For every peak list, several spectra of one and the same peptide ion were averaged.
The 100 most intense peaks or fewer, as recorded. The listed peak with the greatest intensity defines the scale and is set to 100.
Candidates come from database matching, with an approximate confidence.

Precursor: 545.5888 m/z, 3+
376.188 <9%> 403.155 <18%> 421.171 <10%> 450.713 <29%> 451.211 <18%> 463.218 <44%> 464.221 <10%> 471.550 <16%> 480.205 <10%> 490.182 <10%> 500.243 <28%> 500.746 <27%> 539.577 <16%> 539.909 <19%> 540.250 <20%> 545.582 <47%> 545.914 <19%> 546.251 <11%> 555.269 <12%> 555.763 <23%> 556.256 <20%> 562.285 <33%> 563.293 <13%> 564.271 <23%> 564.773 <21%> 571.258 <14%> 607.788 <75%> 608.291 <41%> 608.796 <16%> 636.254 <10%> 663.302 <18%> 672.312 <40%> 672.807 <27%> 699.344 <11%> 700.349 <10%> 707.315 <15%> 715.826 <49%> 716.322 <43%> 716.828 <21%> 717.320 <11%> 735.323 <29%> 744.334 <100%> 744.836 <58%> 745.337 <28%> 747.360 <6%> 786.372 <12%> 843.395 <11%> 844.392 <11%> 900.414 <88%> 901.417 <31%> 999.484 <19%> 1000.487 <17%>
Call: FGSESQVGGSHVSGSGR
Posterior probability: 99%
Modifications: none | Formula: C66H103N23O26 | Calculated mass: 1633.7445 Da | Share of listed intensity explained: 96%
Matched peaks:
376.188,y4
403.155,b4-H2O
421.171,b4
450.713,y10²⁺
451.211,y10²⁺ isotope
463.218,y5
464.221,y5 isotope
490.182,b5-H2O
500.243,y11²⁺
500.746,y11²⁺ isotope
539.577,prec-H2O³⁺
539.909,prec-NH3³⁺
540.250,prec-NH3³⁺ isotope
545.582,prec³⁺
545.914,prec³⁺ isotope
546.251,prec³⁺ 2nd isotope
555.269,y12-H2O²⁺
555.763,y12-NH3²⁺
556.256,y12-NH3²⁺ isotope
562.285,y6
563.293,y6 isotope
564.271,y12²⁺
564.773,y12²⁺ isotope
607.788,y13²⁺
608.291,y13²⁺ isotope
608.796,y13²⁺ 2nd isotope
636.254,b6
663.302,y14-H2O²⁺
672.312,y14²⁺
672.807,y14²⁺ isotope
699.344,y7
700.349,y7 isotope
707.315,y15-NH3²⁺
715.826,y15²⁺
716.322,y15²⁺ isotope
716.828,y15²⁺ 2nd isotope
717.320,y15²⁺ 3rd isotope
735.323,b7
744.334,y16²⁺
744.836,y16²⁺ isotope
745.337,y16²⁺ 2nd isotope
786.372,y8
843.395,y9
844.392,y9 isotope
900.414,y10
901.417,y10 isotope
999.484,y11
1000.487,y11 isotope

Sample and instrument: Origin (species): Zea mays. Spectra were acquired by CID fragmentation.